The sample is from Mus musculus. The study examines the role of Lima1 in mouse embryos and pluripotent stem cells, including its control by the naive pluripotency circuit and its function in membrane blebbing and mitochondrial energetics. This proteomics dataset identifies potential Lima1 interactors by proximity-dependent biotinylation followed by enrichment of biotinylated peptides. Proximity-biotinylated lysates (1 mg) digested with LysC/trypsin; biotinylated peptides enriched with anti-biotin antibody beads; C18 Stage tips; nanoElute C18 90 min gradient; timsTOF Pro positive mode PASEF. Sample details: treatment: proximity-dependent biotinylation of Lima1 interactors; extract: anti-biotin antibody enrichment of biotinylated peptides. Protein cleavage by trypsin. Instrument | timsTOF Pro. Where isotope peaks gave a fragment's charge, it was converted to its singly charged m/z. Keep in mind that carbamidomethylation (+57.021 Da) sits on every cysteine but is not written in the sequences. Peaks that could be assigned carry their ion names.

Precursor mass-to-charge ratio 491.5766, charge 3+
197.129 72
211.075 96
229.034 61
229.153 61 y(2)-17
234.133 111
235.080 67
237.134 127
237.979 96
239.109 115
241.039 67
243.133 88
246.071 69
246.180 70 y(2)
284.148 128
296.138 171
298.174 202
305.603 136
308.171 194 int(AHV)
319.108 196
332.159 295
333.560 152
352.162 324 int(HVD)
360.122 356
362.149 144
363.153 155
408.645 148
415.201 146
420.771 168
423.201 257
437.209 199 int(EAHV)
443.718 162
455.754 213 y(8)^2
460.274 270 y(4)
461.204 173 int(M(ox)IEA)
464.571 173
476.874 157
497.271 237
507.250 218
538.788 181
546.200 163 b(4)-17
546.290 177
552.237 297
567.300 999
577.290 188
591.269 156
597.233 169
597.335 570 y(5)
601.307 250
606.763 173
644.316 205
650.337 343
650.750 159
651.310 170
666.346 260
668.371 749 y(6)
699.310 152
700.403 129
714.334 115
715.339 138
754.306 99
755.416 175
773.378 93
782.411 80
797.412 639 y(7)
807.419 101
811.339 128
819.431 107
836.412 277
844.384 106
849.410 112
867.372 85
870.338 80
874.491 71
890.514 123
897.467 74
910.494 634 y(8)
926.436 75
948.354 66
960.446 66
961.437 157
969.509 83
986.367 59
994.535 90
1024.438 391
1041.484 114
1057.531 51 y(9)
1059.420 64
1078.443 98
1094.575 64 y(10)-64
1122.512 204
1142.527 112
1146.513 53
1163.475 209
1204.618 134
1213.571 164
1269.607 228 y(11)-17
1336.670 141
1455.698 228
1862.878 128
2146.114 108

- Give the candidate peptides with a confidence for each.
  WQTM(ox)IEAHVDVK
Chance of being right: 0.99